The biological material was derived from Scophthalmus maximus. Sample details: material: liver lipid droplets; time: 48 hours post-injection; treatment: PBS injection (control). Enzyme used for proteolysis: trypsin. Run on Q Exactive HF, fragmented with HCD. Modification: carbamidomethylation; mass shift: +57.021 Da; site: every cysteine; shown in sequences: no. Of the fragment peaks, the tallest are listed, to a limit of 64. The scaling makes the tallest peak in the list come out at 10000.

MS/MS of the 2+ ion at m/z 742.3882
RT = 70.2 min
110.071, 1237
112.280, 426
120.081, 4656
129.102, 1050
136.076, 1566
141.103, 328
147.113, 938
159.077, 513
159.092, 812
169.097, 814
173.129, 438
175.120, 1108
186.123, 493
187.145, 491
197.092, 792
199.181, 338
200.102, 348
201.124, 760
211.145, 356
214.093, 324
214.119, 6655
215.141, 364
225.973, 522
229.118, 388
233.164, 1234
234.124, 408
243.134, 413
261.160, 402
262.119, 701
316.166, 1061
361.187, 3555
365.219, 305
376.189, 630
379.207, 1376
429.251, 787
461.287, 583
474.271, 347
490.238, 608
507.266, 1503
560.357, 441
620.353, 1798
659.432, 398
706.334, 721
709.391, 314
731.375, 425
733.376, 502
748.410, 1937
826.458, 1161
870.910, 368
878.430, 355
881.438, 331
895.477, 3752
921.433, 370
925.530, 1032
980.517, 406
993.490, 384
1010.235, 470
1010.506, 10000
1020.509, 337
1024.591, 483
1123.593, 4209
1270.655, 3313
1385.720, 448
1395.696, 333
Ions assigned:
120.081  immonium F
175.120  y1
186.123  a2
197.092  b2-NH3
201.124  ID-CO internal
214.119  b2
229.118  ID internal
233.164  FI-CO internal
234.124  NF-CO internal
261.160  FI internal
262.119  NF internal
361.187  b3
376.189  FID internal
379.207  y3
474.271  b4
490.238  y4-NH3
507.266  y4
620.353  y5
731.375  y6-NH3
733.376  precursor-H2O^2
748.410  y6
895.477  y7
993.490  y8-NH3
1010.506  y8
1123.593  y9
1270.655  y10
ID: VNFIDFQIQGFR
Posterior probability: 99%
Modified residues: none
Molecular formula: C70H102N18O18
Calculated mass: 1482.7619 Da
Explained intensity: 70%
Backbone bonds with an ion: 9 of 11
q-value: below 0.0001
Measured neutral mass: 1482.762 Da